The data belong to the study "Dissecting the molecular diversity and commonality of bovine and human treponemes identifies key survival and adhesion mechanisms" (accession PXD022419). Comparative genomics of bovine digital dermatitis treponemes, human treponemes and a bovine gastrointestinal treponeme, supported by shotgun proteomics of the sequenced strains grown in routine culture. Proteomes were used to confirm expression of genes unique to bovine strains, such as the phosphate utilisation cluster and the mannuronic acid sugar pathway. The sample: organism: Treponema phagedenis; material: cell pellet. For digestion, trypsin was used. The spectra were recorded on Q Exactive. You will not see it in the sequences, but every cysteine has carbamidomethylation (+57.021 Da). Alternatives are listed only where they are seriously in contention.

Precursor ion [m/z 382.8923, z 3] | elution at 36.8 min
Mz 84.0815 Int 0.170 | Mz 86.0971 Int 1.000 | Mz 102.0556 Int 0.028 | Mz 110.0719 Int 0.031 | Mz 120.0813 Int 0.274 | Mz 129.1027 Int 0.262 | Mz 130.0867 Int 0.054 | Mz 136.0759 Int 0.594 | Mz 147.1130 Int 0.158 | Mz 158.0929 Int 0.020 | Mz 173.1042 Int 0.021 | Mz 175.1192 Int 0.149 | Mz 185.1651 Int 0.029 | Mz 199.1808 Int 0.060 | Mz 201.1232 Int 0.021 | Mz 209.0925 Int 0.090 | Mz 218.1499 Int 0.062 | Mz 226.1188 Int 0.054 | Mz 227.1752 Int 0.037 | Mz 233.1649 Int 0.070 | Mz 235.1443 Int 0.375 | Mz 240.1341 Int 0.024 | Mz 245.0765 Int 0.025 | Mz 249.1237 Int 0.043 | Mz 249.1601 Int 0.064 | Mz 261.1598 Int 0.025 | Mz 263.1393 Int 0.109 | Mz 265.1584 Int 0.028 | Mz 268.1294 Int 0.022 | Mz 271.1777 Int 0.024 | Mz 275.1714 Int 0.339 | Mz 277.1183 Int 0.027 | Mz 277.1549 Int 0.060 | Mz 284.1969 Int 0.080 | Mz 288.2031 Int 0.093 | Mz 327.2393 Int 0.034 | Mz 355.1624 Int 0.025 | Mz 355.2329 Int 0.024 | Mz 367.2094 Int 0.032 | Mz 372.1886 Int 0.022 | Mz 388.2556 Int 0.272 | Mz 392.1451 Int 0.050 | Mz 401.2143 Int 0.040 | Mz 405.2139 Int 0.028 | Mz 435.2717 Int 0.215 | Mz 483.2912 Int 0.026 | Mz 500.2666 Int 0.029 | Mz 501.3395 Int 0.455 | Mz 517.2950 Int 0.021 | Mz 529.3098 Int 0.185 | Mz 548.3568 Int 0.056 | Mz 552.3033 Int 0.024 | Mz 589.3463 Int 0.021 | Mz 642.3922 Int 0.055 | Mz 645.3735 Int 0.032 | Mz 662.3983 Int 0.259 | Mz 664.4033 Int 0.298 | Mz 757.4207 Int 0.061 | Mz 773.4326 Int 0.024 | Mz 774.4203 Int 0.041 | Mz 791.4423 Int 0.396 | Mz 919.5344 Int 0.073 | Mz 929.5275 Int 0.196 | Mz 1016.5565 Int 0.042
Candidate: INKENLFLR (confident)
Modified residues: none
Error: -0.5 ppm
Explained intensity: 39%
Bonds covered: 8 of 8
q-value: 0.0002
From protein: DNA mismatch repair protein MutS (mutS, A0A0B7GVD8)
Position in protein: 548-556
Residues whose order the peaks leave open: none
Ion assignments:
* 84.0815 = imm. K-NH3
* 86.0971 = imm. L/I
* 102.0556 = imm. E
* 120.0813 = imm. F
* 158.0929 = y1-NH3
* 175.1192 = y1
* 271.1777 = y2-NH3
* 288.2031 = y2
* 372.1886 = int(NKE)
* 435.2717 = y3
* 517.2950 = y8^2
* 548.3568 = y4
* 645.3735 = y5-NH3
* 662.3983 = y5
* 773.4326 = y6-H2O
* 774.4203 = y6-NH3
* 791.4423 = y6
* 919.5344 = y7
* 1016.5565 = y8-NH3
Apparently also in the isolation window: VYLIGAK [z=2] - y1 147.1130, y2 218.1499, b2 263.1393, y3 275.1714, y4 388.2556, y5 501.3395, y6 664.4033